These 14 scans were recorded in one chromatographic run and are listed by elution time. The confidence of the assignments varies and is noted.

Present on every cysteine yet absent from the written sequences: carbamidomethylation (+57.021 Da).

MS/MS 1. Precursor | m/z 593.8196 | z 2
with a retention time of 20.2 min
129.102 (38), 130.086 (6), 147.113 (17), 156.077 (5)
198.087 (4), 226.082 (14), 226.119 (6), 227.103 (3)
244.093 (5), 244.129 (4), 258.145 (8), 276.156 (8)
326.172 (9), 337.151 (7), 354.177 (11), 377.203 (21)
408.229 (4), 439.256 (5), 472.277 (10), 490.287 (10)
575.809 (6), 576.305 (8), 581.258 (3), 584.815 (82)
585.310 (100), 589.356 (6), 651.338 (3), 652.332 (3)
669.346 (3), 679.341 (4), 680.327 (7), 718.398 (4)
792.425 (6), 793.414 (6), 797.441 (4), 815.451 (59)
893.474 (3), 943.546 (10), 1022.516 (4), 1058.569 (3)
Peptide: unassigned

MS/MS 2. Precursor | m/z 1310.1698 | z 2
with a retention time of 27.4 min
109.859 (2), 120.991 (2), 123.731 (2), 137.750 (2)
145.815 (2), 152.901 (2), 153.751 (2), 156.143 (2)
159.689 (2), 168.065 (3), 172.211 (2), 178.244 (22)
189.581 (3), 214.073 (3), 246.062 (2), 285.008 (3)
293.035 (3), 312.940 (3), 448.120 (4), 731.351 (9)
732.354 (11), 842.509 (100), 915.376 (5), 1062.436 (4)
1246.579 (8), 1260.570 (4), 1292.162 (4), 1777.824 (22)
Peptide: unknown

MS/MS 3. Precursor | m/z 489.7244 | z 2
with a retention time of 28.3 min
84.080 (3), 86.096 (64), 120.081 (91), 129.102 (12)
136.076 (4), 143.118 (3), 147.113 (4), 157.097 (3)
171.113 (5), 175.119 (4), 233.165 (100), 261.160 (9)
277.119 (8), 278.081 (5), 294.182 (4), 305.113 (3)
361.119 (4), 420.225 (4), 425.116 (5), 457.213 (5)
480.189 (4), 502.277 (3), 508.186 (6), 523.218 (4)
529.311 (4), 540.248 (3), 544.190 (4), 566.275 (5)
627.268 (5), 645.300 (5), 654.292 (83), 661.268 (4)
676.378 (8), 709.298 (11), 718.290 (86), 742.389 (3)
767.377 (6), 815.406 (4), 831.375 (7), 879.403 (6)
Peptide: unassigned

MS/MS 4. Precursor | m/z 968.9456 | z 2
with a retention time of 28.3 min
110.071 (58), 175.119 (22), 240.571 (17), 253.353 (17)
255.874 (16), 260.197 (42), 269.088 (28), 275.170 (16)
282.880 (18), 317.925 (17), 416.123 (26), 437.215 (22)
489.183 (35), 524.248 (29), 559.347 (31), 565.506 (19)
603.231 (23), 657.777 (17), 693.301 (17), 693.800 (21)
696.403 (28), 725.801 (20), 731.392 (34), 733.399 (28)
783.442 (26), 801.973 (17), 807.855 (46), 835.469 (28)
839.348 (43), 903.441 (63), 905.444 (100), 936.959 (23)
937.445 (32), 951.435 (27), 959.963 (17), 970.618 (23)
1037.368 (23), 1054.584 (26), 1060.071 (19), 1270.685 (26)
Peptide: unassigned

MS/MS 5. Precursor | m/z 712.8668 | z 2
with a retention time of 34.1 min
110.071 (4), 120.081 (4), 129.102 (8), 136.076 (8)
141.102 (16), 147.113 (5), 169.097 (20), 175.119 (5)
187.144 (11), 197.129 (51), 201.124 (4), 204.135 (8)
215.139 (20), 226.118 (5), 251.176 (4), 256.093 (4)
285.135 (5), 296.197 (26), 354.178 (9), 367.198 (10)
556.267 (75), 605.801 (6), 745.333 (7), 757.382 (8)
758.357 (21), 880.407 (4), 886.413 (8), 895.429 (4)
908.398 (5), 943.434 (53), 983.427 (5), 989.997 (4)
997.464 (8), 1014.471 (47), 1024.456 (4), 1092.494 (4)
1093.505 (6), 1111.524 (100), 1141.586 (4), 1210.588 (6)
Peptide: unknown

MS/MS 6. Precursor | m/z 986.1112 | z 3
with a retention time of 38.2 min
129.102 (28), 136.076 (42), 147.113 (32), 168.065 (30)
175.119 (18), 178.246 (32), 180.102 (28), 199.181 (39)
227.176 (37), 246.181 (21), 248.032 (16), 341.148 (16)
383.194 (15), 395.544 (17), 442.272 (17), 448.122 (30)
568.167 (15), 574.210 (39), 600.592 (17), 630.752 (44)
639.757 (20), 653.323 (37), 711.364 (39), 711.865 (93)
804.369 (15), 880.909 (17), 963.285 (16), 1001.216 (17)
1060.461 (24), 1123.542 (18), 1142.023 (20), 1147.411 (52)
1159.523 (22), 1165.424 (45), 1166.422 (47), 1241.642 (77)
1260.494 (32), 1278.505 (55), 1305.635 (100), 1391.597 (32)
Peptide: YSDCHSADAGTIILM(ox)PSSNEM(ox)AEVVVK (weak)
Explained peaks: 147.113 y1, 246.181 y2, 1305.635 y12, 653.323 y12++, 1165.424 b11, 1278.505 b12, 639.757 b12++, 1391.597 b13, 129.102 y1-H2O, 1241.642 y12-CH4SO, 1147.411 b11-H2O, 574.210 b11-H2O++, 1260.494 b12-H2O, 630.752 b12-H2O++, 199.181 int II-CO, 227.176 int II, 136.076 immonium Y, 1166.422 b11 isotope

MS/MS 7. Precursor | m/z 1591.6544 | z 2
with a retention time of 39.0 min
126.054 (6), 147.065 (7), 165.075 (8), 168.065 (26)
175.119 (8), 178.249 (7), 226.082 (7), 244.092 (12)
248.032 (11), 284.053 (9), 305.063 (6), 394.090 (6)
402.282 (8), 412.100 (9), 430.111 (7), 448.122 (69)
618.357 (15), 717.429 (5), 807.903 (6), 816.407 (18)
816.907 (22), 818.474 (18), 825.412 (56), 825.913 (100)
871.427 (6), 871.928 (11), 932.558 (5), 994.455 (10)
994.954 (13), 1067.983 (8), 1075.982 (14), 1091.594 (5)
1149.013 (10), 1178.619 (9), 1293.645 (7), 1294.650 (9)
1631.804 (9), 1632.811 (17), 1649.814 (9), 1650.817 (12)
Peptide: unidentified

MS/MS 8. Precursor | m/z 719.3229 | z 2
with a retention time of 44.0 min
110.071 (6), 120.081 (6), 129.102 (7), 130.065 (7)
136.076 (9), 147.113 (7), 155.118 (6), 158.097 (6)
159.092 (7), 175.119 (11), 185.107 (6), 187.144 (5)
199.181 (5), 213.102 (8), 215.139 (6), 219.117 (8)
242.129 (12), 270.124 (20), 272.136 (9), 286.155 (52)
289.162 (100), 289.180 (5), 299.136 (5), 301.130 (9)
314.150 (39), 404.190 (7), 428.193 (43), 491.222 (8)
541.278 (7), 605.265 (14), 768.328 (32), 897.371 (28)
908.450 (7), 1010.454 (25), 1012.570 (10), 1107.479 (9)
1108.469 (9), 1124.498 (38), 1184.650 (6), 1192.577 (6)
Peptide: unknown

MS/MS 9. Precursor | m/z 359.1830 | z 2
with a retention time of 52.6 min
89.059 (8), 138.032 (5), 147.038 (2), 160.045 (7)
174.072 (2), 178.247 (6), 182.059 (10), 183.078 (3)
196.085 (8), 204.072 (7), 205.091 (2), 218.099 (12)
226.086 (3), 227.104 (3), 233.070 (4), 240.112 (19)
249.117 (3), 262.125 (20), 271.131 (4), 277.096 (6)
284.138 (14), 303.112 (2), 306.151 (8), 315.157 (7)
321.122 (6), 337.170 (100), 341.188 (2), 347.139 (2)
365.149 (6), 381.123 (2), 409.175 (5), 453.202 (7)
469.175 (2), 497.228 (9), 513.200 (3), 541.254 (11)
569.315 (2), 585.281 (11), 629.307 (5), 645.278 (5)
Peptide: no confident match

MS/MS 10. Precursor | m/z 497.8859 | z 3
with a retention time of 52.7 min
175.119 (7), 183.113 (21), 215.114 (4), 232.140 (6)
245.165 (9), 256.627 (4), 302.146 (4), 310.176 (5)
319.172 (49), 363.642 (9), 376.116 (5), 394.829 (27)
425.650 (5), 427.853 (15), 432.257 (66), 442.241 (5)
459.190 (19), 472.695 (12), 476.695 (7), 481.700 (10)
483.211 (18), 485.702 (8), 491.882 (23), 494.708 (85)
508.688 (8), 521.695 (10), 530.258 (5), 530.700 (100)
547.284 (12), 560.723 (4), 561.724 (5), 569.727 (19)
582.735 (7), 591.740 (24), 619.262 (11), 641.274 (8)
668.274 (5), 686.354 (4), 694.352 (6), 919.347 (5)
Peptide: unidentified

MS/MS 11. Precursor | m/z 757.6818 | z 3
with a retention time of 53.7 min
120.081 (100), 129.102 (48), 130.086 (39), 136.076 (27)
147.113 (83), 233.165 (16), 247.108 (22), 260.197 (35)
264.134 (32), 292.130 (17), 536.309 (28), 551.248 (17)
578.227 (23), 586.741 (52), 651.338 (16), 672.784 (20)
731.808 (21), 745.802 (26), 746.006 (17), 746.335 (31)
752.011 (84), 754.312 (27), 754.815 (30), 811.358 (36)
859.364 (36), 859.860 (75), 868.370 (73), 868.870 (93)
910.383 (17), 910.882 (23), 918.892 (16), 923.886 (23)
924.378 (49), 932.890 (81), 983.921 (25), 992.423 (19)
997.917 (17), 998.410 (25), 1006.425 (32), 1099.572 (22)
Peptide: none found

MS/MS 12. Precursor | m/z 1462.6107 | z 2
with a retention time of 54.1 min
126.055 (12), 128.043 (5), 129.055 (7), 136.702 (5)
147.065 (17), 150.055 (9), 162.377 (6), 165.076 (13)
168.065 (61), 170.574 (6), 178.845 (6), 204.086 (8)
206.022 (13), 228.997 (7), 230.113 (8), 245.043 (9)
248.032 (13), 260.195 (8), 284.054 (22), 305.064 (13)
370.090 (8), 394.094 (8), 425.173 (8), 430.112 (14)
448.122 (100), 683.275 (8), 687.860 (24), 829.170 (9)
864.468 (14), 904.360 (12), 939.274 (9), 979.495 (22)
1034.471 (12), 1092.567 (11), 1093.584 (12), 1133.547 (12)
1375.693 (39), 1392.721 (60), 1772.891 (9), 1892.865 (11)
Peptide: not identified

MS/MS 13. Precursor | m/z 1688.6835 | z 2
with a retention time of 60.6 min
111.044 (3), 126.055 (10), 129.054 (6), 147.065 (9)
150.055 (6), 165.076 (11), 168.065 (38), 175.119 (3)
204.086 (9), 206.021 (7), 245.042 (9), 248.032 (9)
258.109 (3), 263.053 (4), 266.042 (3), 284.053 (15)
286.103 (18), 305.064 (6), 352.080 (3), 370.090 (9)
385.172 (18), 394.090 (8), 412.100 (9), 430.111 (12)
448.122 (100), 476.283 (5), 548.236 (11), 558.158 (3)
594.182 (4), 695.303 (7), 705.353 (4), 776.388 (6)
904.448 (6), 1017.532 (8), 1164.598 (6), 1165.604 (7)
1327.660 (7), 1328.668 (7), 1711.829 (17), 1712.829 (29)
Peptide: unassigned

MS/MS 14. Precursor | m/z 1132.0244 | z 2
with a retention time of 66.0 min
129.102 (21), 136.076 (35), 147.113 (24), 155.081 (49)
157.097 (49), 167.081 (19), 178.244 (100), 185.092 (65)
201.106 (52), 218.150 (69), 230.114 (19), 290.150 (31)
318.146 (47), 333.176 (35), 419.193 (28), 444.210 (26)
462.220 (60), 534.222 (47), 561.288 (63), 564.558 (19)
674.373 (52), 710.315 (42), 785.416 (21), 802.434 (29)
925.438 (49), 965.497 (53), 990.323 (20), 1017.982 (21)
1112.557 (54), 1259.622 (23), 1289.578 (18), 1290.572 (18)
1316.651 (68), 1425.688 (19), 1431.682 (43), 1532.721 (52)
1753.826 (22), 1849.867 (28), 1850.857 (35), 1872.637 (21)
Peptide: no confident match

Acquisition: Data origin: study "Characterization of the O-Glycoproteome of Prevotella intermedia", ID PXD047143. The material is from Prevotella intermedia ATCC 25611 = DSM 20706. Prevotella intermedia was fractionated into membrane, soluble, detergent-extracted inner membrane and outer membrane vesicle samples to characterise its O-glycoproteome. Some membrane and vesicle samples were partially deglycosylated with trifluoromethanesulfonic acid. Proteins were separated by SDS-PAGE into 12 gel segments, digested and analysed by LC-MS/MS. The sample: strain: ATCC 25611. Digestion of the proteins employed trypsin. The experiment used Orbitrap Fusion Lumos as its mass spectrometer.